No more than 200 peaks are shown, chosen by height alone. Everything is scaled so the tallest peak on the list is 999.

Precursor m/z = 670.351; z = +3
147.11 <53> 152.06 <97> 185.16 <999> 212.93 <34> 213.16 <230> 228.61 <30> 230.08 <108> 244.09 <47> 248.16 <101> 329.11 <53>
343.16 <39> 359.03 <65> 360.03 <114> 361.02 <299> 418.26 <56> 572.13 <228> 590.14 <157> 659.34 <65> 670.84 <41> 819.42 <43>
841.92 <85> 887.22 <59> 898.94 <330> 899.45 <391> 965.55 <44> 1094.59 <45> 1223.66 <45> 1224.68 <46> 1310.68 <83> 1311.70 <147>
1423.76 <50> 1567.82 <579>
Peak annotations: y1 147.11, y2 248.16, y4 418.26, y8 965.55, y9 1094.59, y10 1223.66, y11 1310.68, y12 1423.76, y14 1567.82, y15(2+) 841.92, y16(2+) 898.94, b2 213.16, a2 185.16, internal ND 230.08, y16(2+) iso1 899.45
What it could be: {"LVNDGSLSEEMFRIGLTK": 0.99}
Chemical formula: C87H145N23O29S; Calculated monoisotopic mass: 2008.0299 Da; Explained intensity: 67%; Protein's organism: Caenorhabditis elegans

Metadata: Sample source (organism): Caenorhabditis elegans. Experimental condition: material: whole worm lysate, RNA bait pulldown; time: gravid adult; medium: NGM plates with E. coli HB101. Enzymatic digestion was performed using trypsin. Measurements were performed with Q Exactive as the instrument. Processing: isotope clusters collapsed and converted to charge 1; other peaks left as measured.